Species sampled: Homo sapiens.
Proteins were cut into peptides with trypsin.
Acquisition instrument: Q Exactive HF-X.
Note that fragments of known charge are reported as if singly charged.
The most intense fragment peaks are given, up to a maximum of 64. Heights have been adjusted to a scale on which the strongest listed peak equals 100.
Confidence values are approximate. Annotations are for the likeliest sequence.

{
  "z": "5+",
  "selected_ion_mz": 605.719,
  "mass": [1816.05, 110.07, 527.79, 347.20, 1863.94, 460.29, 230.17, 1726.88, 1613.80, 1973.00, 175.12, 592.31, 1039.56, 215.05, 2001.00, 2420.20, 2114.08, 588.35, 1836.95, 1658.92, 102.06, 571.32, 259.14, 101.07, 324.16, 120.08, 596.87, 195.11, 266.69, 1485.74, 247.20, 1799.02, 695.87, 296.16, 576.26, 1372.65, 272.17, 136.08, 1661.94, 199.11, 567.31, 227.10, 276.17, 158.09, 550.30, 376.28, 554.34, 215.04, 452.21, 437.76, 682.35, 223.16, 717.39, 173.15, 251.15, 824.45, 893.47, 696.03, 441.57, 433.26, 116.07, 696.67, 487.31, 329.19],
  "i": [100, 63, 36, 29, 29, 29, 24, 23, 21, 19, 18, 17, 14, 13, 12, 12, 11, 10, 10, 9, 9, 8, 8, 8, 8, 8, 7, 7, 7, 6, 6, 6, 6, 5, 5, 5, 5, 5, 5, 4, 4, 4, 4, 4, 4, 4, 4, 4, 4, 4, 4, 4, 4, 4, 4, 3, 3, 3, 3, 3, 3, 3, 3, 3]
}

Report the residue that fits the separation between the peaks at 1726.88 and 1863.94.
Taking the difference yields 137.06, in agreement with histidine (H), residue mass 137.06.

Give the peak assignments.
175.12 y1; 276.17 y2; 347.20 y3; 460.29 y4; 588.35 y5; 717.39 y6; 1372.65 b10; 1485.74 b11; 1613.80 b12; 1726.88 b13; 1863.94 b14; 2001.00 b15; 2114.08 b16; 893.47 b21+++; 158.09 y1-NH3; 259.14 y2-NH3; 329.19 y3-H2O; 571.32 y5-NH3; 2420.20 b19-NH3; 1973.00 a15; 195.11 int. PP; 199.11 int. PE-CO; 223.16 int. LH-CO; 227.10 int. PE; 251.15 int. LH; 324.16 int. PPE; 452.21 int. PPEQ; 487.31 int. EK[TMT6plex]; 101.07 Q immonium; 102.06 E immonium; 110.07 H immonium; 136.08 Y immonium; 230.17 tag ion

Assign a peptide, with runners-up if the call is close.
GC[Carbamidomethyl]GPEK[TMT6plex]DHVYLQLHHLPPEQLATR
Match confidence: 0.99
Other candidates: none